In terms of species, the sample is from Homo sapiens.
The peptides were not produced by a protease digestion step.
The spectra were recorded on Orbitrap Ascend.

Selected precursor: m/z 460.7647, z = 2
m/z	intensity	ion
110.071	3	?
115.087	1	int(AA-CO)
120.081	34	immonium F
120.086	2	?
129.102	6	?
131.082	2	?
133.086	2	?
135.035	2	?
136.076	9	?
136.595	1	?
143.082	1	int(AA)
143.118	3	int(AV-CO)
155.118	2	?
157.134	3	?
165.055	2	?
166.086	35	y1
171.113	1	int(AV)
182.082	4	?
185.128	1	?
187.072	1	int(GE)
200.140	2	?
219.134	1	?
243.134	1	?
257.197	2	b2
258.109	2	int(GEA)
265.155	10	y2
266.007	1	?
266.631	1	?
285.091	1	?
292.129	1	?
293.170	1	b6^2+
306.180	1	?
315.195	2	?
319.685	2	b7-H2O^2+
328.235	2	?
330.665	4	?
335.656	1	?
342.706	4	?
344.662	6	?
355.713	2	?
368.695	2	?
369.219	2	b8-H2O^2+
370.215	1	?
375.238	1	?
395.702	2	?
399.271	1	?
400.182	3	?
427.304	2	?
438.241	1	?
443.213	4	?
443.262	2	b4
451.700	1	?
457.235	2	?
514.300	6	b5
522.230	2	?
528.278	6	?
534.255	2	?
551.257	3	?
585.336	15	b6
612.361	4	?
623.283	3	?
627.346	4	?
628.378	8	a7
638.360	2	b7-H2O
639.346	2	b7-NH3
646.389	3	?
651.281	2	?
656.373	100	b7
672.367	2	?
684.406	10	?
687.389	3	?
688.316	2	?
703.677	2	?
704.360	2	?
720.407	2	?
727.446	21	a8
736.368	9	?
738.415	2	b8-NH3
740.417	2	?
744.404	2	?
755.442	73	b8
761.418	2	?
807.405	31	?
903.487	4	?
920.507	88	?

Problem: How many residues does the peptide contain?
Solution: The peptide has 9 residues.

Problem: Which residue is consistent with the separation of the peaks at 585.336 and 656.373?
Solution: The spacing of 71.037 matches alanine (A), whose residue mass is 71.037.

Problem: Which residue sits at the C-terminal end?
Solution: Phenylalanine, F.

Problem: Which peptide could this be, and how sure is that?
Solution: KKGEAAAVF
Estimated confidence: 0.99

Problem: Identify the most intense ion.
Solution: m/z 656.373 represents b7, namely the first 7 residues (KKGEAAA), charge 1+.

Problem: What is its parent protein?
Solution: BBSome complex member BBS7 (BBS7, Q8IWZ6), residues 50 to 58.

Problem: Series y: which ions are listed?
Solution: y1 and y2.